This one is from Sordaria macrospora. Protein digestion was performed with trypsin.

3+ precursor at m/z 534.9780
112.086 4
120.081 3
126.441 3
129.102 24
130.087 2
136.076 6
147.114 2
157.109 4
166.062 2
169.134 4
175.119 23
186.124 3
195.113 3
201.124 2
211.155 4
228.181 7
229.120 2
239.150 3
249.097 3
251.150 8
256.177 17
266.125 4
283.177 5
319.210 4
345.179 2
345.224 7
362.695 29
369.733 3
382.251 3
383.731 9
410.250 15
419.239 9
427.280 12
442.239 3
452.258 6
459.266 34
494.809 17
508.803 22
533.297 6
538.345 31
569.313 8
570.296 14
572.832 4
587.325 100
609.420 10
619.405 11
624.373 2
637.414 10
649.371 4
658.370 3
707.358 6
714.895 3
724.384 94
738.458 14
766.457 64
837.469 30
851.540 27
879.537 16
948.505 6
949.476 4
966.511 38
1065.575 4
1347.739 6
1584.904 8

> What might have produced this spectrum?
RVPGKVEIHQNGIR, near certain, 99%

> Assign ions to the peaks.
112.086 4 R-NH3 immonium
120.081 3 b2-NH3++
126.441 3 ?
129.102 24 ?
130.087 2 ?
136.076 6 ?
147.114 2 ?
157.109 4 y1-H2O
166.062 2 ?
169.134 4 ?
175.119 23 y1
186.124 3 internal GK
195.113 3 ?
201.124 2 internal VE-CO
211.155 4 ?
228.181 7 a2
229.120 2 internal VE
239.150 3 b2-NH3
249.097 3 ?
251.150 8 internal IH
256.177 17 b2
266.125 4 internal HQ
283.177 5 internal PGK
319.210 4 b6++
345.179 2 ?
345.224 7 y3
362.695 29 y6++
369.733 3 ?
382.251 3 ?
383.731 9 b7++
410.250 15 b4
419.239 9 y7++
427.280 12 ?
442.239 3 y4-NH3
452.258 6 ?
459.266 34 y4
494.809 17 ?
508.803 22 b9++
533.297 6 y9++
538.345 31 b5
569.313 8 ?
570.296 14 y5-NH3
572.832 4 b10++
587.325 100 y5
609.420 10 a6
619.405 11 b6-H2O
624.373 2 internal PGKVEI
637.414 10 b6
649.371 4 ?
658.370 3 b12++
707.358 6 y6-NH3
714.895 3 ?
724.384 94 y6
738.458 14 a7
766.457 64 b7
837.469 30 y7
851.540 27 a8
879.537 16 b8
948.505 6 y8-H2O
949.476 4 y8-NH3
966.511 38 y8
1065.575 4 y9
1347.739 6 y12
1584.904 8 ?

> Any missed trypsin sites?
2 in total, after R1 and K5.

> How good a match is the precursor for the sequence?
The calculated m/z comes out at 534.9777, for an error of +0.5 ppm.